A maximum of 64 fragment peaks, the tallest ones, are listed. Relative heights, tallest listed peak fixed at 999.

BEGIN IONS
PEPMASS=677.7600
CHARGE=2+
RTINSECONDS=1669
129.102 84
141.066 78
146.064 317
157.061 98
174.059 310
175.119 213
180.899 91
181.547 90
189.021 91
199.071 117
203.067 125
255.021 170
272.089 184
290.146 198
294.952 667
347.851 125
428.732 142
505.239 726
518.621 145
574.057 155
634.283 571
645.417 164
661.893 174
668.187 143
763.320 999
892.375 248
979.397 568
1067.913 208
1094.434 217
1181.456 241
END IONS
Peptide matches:
#1 [Acetyl]-MSDSEEESQDR, 99%
Mods: acetylation on the N-terminus; Precursor error: +4.7 ppm; Neutral mass: 1353.505 Da; Residues the ladder does not order: S8-Q9
Fragment ions: 146.064 a1; 174.059 b1; 175.119 y1; 203.067 int. SD; 290.146 y2; 505.239 y4; 634.283 y5; 763.320 y6; 892.375 y7; 979.397 y8; 1094.434 y9; 1181.456 y10

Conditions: Species of origin: Homo sapiens. Digested with trypsin. Spectra were acquired by HCD fragmentation.